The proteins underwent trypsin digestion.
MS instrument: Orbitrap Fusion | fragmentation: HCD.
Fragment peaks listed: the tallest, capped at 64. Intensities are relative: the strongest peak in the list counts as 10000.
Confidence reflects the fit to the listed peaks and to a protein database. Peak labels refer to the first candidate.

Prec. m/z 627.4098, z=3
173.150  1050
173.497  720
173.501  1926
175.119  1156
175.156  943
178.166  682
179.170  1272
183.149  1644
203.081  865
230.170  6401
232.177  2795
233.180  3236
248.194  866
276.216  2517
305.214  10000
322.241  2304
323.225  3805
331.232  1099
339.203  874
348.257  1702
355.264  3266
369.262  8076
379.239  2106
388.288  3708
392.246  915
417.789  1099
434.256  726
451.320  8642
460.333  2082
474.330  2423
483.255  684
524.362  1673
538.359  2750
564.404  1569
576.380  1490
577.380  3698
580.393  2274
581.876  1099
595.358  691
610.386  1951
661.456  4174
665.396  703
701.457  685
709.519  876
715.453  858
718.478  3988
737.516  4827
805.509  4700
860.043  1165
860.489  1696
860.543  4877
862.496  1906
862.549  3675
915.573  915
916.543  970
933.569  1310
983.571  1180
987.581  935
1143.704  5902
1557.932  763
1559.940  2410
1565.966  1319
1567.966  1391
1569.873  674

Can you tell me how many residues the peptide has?
9 amino acid residues.

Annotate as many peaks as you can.
305.214 [whole tag] | 451.320 [y1] | 369.262 [b1²⁺] | 1143.704 [y8] | 737.516 [b1] | 805.509 [y5] | 661.456 [y3] | 718.478 [y4] | 538.359 [b4²⁺] | 474.330 [b3²⁺] | 610.386 [b6²⁺] | 564.404 [y2] | 933.569 [y6] | 331.232 [y3²⁺] | 581.876 [b5²⁺] | 417.789 [b2²⁺] | 916.543 [y6-NH3] | 709.519 [a1] | 339.203 [int(PIQ)] | 715.453 [b8²⁺] | 701.457 [y4-NH3] | 483.255 [int(PIQSG)]

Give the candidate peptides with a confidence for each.
(tmtpro)-K(tmtpro)PIQSGPLK(tmtpro)
Assignment confidence: very strong

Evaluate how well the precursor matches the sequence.
Taking 627.4098 as the calculated m/z, the error equals 0.0 ppm.

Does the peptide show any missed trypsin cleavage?
No.

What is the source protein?
MICOS complex subunit Mic60 (Immt, Q3KR86), residues 102 to 110.

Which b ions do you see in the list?
b1, b2, b3, b4, b5, b6 and b8.